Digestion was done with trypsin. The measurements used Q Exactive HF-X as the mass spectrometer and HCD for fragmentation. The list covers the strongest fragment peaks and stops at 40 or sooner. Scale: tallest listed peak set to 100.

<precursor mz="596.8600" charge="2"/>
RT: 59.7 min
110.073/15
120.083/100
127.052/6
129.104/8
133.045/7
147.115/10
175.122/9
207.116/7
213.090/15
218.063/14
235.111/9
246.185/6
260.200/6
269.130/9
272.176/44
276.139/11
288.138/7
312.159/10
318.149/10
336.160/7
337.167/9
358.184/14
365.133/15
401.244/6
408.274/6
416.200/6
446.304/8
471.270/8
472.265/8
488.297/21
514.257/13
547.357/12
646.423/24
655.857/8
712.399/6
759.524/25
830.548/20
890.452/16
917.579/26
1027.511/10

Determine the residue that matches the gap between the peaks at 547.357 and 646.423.
A gap of 99.066 fits valine (V), residue mass 99.068.

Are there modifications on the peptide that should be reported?
Negative.

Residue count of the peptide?
Residue count: 12.

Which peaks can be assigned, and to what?
147.115 y1
246.185 y2
446.304 y4
547.357 y5
646.423 y6
830.548 y8
917.579 y9
276.139 b3
129.104 y1-H2O
416.200 b5-H2O
401.244 int. IVTS
120.083 immonium F

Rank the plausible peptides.
#1 GAFSAIVTSLVK: confident, 99%

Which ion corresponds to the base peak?
The ion immonium F gives the peak at m/z 120.083; it corresponds to the immonium ion of phenylalanine.

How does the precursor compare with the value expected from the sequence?
Computed m/z 596.8504, giving +16.0 ppm error.

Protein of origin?
Large-conductance mechanosensitive channel (mscL, A0AAW8R5J8, Carnobacterium divergens), residues 29 to 40.

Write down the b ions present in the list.
b3.